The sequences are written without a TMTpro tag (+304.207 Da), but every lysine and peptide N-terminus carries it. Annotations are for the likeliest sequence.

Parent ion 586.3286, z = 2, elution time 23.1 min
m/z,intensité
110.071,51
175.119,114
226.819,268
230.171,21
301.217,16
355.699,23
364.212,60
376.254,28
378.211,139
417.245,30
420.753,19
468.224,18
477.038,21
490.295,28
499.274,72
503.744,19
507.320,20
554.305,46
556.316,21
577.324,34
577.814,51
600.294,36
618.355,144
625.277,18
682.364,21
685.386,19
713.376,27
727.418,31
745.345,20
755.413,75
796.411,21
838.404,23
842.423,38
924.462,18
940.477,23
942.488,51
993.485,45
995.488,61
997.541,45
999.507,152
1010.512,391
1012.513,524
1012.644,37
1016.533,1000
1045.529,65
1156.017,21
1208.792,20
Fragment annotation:
175.12: y(1)
417.25: y(3)
554.31: y(4)
682.36: y(5)
796.41: y(6)
376.25: b(1)
490.30: b(2)
618.36: b(3)
755.41: b(4)
378.21: b(4)²⁺
997.54: b(6)
499.27: b(6)²⁺
727.42: a(4)
577.32: precursor-H2O²⁺
577.81: precursor-NH3²⁺
110.07: imm. H
Match: ANQHLER
Reliability: high, 98%
Runners-up: none found
Modified residues: only the fixed ones | Mass error: -0.3 ppm | Share of listed intensity explained: 23% | Cleavages seen: 5 of 6 | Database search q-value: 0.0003 | Neutral mass: 1170.643 Da | Order not fixed by the main ion series: L5-E6

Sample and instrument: Proteins were digested with trypsin. Data were collected on Orbitrap Fusion Lumos.